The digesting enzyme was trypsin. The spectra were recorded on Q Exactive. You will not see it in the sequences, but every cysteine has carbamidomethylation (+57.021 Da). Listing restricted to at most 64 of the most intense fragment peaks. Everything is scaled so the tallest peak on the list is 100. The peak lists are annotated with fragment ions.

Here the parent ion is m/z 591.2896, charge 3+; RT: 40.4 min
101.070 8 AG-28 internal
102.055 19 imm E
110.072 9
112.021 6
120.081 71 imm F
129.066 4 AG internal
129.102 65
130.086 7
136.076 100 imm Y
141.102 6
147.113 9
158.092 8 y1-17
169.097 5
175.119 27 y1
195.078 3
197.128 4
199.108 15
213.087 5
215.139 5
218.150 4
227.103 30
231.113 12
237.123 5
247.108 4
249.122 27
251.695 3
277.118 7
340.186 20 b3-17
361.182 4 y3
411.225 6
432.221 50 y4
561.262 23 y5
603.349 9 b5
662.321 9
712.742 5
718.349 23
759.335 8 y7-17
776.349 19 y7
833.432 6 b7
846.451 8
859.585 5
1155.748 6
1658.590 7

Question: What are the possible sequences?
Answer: KLDFVETYNTEAGER
Chance of being right: 99%
Alternatives: none in contention

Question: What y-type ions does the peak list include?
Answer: y1, y3, y4, y5 and y7.

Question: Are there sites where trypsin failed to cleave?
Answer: It contains 1, located after K1.

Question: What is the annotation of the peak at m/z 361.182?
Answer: m/z 361.182, ion y3, the last 3 residues (GER), charge 1+.

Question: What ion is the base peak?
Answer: It is imm Y at m/z 136.076: the immonium ion of tyrosine.